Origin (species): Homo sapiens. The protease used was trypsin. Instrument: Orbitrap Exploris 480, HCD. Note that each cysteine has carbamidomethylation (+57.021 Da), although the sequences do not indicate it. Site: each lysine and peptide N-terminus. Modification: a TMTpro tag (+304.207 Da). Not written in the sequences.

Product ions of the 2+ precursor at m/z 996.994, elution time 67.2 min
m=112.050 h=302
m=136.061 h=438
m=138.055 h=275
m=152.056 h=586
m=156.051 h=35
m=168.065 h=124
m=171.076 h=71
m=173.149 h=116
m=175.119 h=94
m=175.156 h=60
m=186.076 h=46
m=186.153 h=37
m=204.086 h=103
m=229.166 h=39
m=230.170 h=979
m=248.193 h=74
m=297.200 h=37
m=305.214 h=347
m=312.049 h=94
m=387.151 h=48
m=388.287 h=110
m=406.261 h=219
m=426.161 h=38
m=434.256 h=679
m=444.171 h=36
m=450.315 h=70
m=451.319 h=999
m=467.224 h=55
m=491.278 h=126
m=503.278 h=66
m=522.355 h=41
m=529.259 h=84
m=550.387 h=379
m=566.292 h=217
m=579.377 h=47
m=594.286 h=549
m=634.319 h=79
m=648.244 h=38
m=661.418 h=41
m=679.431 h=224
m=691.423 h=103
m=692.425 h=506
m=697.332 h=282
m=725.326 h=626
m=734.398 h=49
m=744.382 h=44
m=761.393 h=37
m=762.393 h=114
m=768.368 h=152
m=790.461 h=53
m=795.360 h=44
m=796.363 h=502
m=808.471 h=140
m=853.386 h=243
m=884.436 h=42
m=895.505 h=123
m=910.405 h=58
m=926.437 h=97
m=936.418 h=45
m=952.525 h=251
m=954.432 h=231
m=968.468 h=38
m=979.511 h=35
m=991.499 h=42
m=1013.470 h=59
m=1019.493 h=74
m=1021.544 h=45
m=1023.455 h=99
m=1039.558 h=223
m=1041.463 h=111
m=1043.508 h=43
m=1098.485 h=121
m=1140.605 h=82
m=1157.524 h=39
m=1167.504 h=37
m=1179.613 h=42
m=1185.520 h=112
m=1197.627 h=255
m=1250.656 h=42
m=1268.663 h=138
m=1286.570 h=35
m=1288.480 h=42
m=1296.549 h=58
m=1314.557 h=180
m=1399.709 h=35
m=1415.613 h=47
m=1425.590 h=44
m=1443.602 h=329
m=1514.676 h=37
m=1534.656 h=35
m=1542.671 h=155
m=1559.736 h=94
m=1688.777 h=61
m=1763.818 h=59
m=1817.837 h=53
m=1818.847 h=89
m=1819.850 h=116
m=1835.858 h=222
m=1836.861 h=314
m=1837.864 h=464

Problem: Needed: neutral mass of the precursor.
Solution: 1991.973 Da = 2 × (m/z − 1.00728).

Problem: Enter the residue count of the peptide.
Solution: It has 13 residues.

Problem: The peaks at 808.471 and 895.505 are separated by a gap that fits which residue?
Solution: A residue mass of 87.032, that of serine (S), matches the observed gap of 87.034.

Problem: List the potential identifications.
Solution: ECMAGTSGSEEVK (0.99)

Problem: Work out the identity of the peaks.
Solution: y1 451.32, b1 434.26, b3 725.33, b2 594.29, b4 796.36, y2 550.39, whole tag 305.21, b11 1443.60, a3 697.33, y9 1197.63, y6 952.53, b5 853.39, b6 954.43, y3 679.43, y7 1039.56, a1 406.26, a2 566.29, b10 1314.56, b12 1542.67, a4 768.37, y4 808.47, y10 1268.66, y5 895.51, b8 1098.49, b9 1185.52, b7 1041.46, b7-H2O 1023.46, a6 926.44, y12 1559.74, y8 1140.61, a7 1013.47, b10-H2O 1296.55, y4-H2O 790.46, a11 1415.61, b6-H2O 936.42, y7-H2O 1021.54, b11-H2O 1425.59, y9-H2O 1179.61, y10-H2O 1250.66, y3-H2O 661.42, a9 1157.52, b9-H2O 1167.50, a12 1514.68, y11 1399.71, a10 1286.57

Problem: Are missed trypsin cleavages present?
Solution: Missed cleavages: none.

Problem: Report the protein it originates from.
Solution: Kinectin (KTN1, Q86UP2), residues 1104 to 1116.